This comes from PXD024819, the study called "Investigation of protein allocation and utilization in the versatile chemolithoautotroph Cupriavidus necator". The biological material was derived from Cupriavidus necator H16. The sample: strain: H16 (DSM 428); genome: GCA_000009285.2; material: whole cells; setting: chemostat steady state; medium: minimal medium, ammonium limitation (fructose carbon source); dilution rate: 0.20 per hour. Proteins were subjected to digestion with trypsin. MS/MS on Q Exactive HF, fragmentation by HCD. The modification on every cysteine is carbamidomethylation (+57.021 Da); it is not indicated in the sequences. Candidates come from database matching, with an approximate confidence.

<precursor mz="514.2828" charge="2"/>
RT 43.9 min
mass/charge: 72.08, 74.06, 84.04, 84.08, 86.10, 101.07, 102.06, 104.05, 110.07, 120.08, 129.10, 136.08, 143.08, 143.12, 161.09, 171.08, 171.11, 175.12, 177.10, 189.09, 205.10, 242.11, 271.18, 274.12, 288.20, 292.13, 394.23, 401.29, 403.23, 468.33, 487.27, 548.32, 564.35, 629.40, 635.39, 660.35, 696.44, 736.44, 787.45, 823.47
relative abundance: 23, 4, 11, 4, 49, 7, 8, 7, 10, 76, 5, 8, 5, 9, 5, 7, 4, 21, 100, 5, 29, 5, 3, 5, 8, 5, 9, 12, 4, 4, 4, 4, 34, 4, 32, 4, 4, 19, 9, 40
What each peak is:
y1 +R	175.12
y2 +L	288.20
y3 +L	401.29
y4 +Y	564.35
y5 +A	635.39
y6 +T	736.44
y7 +S	823.47
b2 +GF	205.10
b3 +S	292.13
y2-NH3	271.18
y7-H2O++	403.23
b3-H2O	274.12
a2	177.10
ST-CO internal	161.09
ST-H2O internal	171.08
ST internal	189.09
immonium T	74.06
immonium L/I	86.10
immonium F	120.08
immonium Y	136.08
Proposed peptide: GFSTAYLLR
Assignment confidence: 99%
Modified residues: none | Chemical formula: C48H74N12O13 | Precursor mass error: +1.2 ppm | Bonds covered: 7 of 8 | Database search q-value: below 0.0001 | Neutral mass: 1026.551 Da | Order taken from the database: G1-F2